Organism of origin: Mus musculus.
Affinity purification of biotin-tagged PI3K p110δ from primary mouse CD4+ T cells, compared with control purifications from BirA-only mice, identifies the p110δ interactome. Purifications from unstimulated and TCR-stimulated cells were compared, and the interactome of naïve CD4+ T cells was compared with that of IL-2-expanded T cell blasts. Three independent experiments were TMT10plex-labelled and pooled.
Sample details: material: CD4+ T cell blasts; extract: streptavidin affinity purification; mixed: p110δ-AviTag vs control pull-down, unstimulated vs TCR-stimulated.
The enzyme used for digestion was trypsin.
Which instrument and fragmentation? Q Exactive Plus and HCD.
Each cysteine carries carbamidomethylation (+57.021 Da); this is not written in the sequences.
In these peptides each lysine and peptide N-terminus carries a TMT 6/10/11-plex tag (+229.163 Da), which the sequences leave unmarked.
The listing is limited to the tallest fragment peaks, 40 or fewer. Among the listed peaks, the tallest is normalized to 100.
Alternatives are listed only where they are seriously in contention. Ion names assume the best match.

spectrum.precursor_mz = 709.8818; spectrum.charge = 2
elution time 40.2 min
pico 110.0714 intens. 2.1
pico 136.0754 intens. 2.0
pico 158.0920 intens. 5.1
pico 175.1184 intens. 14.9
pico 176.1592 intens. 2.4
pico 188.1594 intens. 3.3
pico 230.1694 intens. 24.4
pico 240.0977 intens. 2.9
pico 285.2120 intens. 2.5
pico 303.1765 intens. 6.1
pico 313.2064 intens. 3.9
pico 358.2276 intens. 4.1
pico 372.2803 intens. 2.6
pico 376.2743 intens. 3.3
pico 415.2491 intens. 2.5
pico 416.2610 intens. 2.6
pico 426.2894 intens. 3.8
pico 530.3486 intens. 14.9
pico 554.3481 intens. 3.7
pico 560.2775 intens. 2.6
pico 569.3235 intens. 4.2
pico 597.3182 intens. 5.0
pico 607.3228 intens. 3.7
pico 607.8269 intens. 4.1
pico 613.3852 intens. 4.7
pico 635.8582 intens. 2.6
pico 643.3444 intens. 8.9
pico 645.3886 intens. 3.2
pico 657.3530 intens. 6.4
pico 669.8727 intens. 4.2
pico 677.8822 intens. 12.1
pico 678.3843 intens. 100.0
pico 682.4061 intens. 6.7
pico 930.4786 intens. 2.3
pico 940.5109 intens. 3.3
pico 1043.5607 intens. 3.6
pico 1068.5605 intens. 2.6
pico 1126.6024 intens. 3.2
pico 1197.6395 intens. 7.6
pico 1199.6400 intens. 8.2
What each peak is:
158.0920	y1-NH3
175.1184	y1
230.1694	cleaved tag
416.2610	y3
426.2894	b2-CH4SO
554.3481	b3-CH4SO
677.8822	prec-CH4SO^2
682.4061	b4-CH4SO
Candidates, best first:
1. M(+15.99)LQQQEQLR, more likely than not
2. QGLREESSQR, less likely
Neutral mass: 1417.749 Da